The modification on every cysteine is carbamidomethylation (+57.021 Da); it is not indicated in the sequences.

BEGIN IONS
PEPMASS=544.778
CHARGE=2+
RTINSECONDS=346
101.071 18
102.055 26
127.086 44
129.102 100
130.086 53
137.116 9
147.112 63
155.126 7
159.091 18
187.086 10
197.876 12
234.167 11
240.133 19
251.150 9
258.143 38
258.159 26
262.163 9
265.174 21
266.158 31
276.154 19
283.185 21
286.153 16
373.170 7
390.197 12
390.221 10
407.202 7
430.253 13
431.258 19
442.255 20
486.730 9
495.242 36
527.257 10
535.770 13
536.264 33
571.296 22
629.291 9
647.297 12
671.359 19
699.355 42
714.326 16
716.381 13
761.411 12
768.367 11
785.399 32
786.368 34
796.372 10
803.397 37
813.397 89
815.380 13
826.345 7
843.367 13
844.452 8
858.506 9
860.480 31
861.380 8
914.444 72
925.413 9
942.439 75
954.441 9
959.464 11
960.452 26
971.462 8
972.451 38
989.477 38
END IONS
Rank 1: VWREQNEK [very strong]
Formula: C47H73N15O15
Calculated monoisotopic mass: 1087.5411 Da
Bonds covered: 7 of 7
Protein: Paired amphipathic helix protein Sin3a (SIN3A, Q96ST3)
Organism: Homo sapiens
Order not fixed by the main ion series: none
Fragment matches:
y1-H2O 129.102
b6 813.397
b7 942.439
a7 914.444
y1 147.112
y1-NH3 130.086
b5 699.355
y7-NH3 972.451
y7 989.477
y2-H2O 258.143
y6 803.397
y7^2 495.242
y6-NH3 786.368
parent-NH3^2 536.264
a6 785.399
immonium E 102.055
a2 258.159
b4 571.296
b3 442.255
a5 671.359
y2 276.154
immonium W 159.091
immonium Q 101.071
b2 286.153
parent-H2O^2 535.770
y5 647.297
y3 390.197
b6-NH3 796.372
y7-NH3^2 486.730
y5-H2O 629.291
b7-NH3 925.413
y7-H2O 971.462
b6^2 407.202
y3-NH3 373.170

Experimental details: In terms of species, the sample is from Homo sapiens. Sample conditions: strain: HEK293; material: cells; extract: total proteome; method: SILAC labelling; fraction: 12. Enzyme used for proteolysis: trypsin. Fragmentation mode: HCD.